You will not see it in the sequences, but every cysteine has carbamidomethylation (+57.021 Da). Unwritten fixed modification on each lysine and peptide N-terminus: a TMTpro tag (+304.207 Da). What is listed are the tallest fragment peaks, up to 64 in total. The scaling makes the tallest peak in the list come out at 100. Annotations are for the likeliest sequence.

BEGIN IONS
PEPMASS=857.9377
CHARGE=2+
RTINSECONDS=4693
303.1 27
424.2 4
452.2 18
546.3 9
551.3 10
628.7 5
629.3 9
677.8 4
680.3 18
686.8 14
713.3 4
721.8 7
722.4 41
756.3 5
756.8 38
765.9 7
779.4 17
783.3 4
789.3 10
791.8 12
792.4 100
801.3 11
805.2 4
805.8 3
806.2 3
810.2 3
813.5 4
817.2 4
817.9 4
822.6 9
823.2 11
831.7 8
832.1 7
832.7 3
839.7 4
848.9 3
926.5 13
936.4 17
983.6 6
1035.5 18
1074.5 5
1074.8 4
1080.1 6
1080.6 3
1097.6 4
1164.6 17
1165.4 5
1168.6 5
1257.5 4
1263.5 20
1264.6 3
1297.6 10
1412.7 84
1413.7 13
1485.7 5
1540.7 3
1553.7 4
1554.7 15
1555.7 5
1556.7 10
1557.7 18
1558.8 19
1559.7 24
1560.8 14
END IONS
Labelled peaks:
303.1,y2 +QR
789.3,y8
936.4,y9 +F
1035.5,y10 +V
1164.6,y11 +E
1263.5,y12 +V
452.2,b1 +F
551.3,b2 +V
680.3,b3 +E
779.4,b4 +V
926.5,b5 +F
983.6,b6 +G
1097.6,b8 +GG
1168.6,b9 +A
1297.6,b10 +E
1412.7,b11 +D
1540.7,b12 +Q
424.2,a1
848.9,parent-18(2+)
1165.4,y11 isotope
1264.6,y12 isotope
1413.7,b11 isotope
Hits: {"FVEVFGGGAEDQR": "99%"}
Intensity explained: 41%
Bond coverage: 11 of 12

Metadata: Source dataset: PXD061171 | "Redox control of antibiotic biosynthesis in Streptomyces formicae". Sample from Streptomyces formicae. The sample: material: whole-cell biomass; medium: SFM agar; time: 5 days growth. Proteins were cut into peptides with trypsin. Mass spectrometer Orbitrap Eclipse, fragmentation CID. MS2 resolution: low (0.5 m/z tolerance).